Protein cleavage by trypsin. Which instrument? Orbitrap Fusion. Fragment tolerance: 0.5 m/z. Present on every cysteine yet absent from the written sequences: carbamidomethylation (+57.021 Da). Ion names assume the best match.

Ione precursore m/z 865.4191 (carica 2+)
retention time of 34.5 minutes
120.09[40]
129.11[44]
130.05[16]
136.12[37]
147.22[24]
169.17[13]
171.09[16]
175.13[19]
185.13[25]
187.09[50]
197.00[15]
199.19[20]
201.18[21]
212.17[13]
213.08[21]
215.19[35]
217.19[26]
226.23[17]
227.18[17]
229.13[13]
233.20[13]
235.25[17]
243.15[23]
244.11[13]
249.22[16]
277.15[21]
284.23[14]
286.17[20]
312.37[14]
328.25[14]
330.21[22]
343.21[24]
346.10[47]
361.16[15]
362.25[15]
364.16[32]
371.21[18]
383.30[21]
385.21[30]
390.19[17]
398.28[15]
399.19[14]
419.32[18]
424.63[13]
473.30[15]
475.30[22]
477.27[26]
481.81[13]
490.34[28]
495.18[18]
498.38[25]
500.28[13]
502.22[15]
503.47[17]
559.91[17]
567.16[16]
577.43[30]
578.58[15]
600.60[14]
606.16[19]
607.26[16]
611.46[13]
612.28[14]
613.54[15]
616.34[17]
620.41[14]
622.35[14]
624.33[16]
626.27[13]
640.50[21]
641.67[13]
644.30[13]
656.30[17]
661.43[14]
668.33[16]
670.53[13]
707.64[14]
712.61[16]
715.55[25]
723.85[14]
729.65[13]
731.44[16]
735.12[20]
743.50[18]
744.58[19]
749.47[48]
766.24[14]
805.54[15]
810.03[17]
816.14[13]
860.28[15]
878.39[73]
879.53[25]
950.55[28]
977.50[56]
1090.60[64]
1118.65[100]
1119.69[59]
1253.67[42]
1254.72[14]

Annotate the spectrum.
* 147.22 = y1 +K
* 362.25 = y4 +GSA
* 419.32 = y5 +G
* 490.34 = y6 +A
* 577.43 = y7 +S
* 749.47 = y9 +GD
* 878.39 = y10 +E
* 977.50 = y11 +V
* 1090.60 = y12 +L
* 1253.67 = y13 +Y
* 235.25 = b2 +FS
* 364.16 = b3 +E
* 477.27 = b4 +I
* 640.50 = b5 +Y
* 129.11 = y1-H2O
* 201.18 = y2-NH3
* 473.30 = y6-NH3
* 731.44 = y9-H2O
* 217.19 = b2-H2O
* 346.10 = b3-H2O
* 622.35 = b5-H2O
* 136.12 = imm(Y)
* 578.58 = y7 iso1
* 879.53 = y10 iso1
* 1254.72 = y13 iso1

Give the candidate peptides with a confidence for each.
FSEIYLVEGDSAGGSAK (prob. 99%)

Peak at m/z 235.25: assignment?
For m/z 235.25, the assignment is b2: the first 2 residues (FS), charge 1+.

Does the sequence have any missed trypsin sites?
None.

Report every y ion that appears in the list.
y1, y4, y5, y6, y7, y9, y10, y11, y12 and y13.

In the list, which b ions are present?
b2, b3, b4 and b5.